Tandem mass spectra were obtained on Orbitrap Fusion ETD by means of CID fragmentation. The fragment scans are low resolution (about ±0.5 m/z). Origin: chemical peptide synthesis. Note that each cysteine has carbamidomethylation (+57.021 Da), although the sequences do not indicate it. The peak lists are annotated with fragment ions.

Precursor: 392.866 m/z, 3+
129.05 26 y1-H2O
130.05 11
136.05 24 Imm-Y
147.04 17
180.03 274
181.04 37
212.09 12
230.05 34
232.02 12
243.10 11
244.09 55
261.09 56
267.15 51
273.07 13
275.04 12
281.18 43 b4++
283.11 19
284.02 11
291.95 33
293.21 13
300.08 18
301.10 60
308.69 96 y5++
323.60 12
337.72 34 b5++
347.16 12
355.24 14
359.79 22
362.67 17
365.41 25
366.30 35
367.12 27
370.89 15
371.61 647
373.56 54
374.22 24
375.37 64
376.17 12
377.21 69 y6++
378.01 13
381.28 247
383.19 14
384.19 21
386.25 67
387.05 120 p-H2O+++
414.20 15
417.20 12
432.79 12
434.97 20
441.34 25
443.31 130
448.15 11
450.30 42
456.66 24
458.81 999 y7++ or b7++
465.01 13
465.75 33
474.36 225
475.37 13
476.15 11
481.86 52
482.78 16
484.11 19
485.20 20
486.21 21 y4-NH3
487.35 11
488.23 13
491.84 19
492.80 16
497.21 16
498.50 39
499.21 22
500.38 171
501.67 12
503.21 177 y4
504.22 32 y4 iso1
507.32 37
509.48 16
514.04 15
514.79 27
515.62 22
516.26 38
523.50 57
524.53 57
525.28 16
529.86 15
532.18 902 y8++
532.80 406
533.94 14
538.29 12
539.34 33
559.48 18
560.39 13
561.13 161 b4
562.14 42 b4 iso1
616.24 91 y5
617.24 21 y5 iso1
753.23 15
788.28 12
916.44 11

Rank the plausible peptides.
#1 IM[Oxidation]YHINQNK	high, 99%

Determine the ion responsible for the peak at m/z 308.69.
The annotation at m/z 308.69 is y5++, which stands for the last 5 residues (INQNK), charge 2+.

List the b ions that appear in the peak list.
b4 and b5.